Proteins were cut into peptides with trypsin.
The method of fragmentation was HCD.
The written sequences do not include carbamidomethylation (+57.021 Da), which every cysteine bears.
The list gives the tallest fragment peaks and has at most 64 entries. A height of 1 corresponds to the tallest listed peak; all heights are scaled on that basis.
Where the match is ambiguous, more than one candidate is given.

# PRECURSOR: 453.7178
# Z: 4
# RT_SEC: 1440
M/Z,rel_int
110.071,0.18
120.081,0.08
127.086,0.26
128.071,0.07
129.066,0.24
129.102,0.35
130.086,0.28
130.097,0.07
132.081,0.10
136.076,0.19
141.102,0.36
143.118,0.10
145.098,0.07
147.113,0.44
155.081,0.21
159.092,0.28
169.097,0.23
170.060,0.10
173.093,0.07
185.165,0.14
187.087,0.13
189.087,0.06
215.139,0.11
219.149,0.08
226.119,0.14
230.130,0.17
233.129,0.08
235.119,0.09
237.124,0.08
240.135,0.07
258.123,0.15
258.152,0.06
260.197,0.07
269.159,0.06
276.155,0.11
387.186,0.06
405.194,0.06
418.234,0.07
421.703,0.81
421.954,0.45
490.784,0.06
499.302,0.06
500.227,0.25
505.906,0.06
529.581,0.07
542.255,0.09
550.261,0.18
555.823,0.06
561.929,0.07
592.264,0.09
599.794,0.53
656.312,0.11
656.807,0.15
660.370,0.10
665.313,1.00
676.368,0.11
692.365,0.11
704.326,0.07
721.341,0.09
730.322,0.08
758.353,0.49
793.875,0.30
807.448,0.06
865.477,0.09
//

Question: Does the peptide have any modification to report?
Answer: No, there is none to report.

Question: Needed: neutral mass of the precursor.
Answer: 1810.842 Da [(m/z − 1.00728) × 4].

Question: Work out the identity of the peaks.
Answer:
147.11: y1
276.16: y2
405.19: y3
542.26: y4
550.26: y9^2
599.79: y10^2
665.31: y11^2
758.35: y12^2
505.91: y12^3
793.88: y13^2
529.58: y13^3
561.93: y14^3
421.70: y14^4
129.07: b2
226.12: b3
704.33: b13^2
129.10: y1-18
130.09: y1-17
387.19: y3-18
656.31: y11-18^2
656.81: y11-17^2
127.09: int(GP-28)
141.10: int(PA-28)
155.08: int(GP)
169.10: int(PA)
230.13: int(AW-28)
258.12: int(AW)
110.07: imm. H
159.09: imm. W
421.95: y14^4 M+1

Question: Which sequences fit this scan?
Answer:
  AGPAWMVTRNEGHEEK 99%